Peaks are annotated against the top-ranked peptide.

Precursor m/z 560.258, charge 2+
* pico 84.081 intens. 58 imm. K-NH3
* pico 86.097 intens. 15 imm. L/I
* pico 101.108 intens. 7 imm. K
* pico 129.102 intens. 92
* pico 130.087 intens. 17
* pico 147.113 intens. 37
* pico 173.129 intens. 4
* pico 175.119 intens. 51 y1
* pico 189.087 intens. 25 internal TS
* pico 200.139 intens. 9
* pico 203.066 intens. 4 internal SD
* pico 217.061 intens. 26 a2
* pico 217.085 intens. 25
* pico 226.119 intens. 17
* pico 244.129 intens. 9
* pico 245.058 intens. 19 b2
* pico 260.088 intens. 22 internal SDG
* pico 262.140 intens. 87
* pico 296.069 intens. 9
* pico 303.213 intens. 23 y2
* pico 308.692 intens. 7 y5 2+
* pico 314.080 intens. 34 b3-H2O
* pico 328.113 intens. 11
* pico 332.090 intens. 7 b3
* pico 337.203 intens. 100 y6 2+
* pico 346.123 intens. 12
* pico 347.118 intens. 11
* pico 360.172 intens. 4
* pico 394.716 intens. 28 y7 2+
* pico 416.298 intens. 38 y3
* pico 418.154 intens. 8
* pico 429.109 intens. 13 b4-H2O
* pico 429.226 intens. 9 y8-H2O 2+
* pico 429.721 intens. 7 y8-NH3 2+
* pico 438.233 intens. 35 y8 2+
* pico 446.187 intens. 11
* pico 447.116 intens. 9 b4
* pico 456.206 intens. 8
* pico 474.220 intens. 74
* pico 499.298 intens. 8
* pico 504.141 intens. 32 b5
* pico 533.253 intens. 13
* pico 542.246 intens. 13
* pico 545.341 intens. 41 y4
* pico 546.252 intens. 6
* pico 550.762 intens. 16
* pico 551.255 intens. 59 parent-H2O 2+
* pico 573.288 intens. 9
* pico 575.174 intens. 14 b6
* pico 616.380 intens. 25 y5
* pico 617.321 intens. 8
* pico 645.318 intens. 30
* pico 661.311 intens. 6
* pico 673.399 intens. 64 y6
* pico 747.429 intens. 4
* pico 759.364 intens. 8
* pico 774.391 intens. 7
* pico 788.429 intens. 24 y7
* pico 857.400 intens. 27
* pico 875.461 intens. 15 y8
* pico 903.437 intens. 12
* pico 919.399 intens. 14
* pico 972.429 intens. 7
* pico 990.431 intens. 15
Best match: C(pyrocam)TSDGAELKR
How sure: fair
Measured neutral mass: 1118.501 Da

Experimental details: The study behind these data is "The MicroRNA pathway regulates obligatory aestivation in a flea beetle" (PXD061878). The biological source of the sample is Psylliodes chrysocephalus. Sample conditions: material: whole body, adult females (pool of 4). Proteins were subjected to digestion with trypsin. The mass spectrometer used was Q Exactive, with HCD as the fragmentation method.